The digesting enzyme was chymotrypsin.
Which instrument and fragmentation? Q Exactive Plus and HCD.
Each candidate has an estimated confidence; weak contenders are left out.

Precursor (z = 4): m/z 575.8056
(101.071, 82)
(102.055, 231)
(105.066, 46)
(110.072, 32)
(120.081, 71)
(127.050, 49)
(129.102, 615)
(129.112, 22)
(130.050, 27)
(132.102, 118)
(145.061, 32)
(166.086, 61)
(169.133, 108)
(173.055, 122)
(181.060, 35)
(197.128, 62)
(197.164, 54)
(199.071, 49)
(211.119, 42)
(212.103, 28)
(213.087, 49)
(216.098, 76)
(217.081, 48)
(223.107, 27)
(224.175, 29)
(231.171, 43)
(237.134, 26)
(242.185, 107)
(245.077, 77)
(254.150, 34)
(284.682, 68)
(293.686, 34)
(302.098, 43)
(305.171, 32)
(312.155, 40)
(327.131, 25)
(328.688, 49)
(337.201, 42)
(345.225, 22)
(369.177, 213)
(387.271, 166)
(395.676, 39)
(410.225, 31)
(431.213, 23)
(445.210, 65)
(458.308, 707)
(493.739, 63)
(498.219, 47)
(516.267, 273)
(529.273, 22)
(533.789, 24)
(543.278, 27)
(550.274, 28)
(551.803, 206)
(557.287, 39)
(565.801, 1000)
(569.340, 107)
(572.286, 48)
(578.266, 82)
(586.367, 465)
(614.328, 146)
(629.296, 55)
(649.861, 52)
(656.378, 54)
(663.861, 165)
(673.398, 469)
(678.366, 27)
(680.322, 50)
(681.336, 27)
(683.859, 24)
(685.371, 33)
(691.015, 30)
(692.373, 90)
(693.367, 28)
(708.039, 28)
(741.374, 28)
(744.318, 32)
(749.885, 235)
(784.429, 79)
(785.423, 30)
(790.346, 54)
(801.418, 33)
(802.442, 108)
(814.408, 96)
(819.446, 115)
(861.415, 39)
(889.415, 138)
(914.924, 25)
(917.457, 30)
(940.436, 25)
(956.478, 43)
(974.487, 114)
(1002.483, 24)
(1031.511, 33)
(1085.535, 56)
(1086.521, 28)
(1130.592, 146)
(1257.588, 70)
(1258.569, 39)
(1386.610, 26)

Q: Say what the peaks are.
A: 132.10: y1 +L, 231.17: y2 +V, 387.27: y3 +R, 458.31: y4 +A, 586.37: y5 +Q, 293.69: y5²⁺, 673.40: y6 +S, 337.20: y6²⁺, 802.44: y7 +E, 974.49: y9 +GD, 242.19: b2 +KL, 819.45: b7, 410.23: b7²⁺, 516.27: b9²⁺ +PD, 1130.59: b10 +V, 565.80: b10²⁺, 614.33: b11²⁺ +P, 663.86: b12²⁺ +V, 692.37: b13²⁺ +G, 749.89: b14²⁺ +D, 814.41: b15²⁺ +E, 543.28: b15³⁺, 572.29: b16³⁺ +S, 569.34: y5-NH3, 656.38: y6-NH3, 328.69: y6-NH3²⁺, 784.43: y7-H2O, 785.42: y7-NH3, 956.48: y9-H2O, 224.18: b2-H2O, 557.29: b10-NH3²⁺, 683.86: b13-NH3²⁺, 145.06: int. GD-CO, 169.13: int. VP-CO, 173.06: int. GD, 197.13: int. VP, 199.07: int. ES-H2O, 212.10: int. PN, 213.09: int. PD, 216.10: int. SQ, 217.08: int. ES, 245.08: int. DE, 254.15: int. PVG, 302.10: int. GDE, 312.16: int. PDV, 369.18: int. PVGD, 498.22: int. PVGDE, 578.27: int. PNQTH, 101.07: imm. Q, 102.06: imm. E, 110.07: imm. H, 129.11: imm. R

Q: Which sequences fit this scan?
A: KLPNQTHPDVPVGDESQARVL
Assignment confidence: firm, 99%
Also possible: -

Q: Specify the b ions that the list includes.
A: b2, b7, b9, b10, b11, b12, b13, b14, b15 and b16.